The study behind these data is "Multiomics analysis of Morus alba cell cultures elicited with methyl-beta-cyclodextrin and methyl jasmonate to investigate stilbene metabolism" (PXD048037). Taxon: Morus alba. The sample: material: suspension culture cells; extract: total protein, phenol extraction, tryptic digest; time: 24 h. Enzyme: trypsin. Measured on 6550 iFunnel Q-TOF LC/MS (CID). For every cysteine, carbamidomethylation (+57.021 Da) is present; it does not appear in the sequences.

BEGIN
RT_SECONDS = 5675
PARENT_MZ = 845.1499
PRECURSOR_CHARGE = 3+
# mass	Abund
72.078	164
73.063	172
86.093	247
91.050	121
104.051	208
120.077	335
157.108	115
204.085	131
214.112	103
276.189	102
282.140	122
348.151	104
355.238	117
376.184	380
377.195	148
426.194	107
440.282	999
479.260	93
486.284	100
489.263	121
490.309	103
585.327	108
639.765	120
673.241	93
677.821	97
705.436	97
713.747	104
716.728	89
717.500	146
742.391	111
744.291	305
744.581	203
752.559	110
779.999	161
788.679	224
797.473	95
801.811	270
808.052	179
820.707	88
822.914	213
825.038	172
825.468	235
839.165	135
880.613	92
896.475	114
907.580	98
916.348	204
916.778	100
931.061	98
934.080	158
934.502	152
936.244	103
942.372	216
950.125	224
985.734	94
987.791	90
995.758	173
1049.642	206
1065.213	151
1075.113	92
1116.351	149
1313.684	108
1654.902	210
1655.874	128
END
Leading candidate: (fo)-TVFIIGATNRPDIIDPALLRPGR [0.40]; else other [0.60]
Peak assignments:
m/z 440.282: y8 2+
m/z 376.184: b3
m/z 489.263: b4
m/z 1313.684: b12
m/z 1654.902: b15
m/z 157.108: y1-H2O
m/z 72.078: imm. V